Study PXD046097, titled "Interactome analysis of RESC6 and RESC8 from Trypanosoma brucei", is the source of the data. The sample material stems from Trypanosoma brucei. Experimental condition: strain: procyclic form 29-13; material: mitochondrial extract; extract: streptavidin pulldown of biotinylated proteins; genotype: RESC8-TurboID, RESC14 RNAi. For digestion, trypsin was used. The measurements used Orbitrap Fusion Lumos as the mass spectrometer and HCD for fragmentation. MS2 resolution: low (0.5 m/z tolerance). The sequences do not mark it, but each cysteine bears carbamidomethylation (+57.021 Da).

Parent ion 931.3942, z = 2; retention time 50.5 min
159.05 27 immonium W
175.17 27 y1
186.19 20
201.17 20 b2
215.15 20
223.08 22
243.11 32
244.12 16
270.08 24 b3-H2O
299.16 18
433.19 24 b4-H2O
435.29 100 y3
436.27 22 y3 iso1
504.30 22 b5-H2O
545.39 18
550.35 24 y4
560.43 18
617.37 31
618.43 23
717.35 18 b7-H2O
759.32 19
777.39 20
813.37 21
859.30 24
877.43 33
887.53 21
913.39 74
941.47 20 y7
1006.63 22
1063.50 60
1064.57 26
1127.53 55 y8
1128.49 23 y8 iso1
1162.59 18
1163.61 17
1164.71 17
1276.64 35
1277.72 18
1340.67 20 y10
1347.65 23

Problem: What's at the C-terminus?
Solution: Arginine, symbol R.

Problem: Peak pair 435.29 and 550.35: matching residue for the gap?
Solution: It works out to 115.06, which fits aspartate (D) (residue mass 115.03).

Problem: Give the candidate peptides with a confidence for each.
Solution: EASYANVWEM(+15.99)DDPYR
Probability correct: 0.99

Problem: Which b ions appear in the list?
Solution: b2.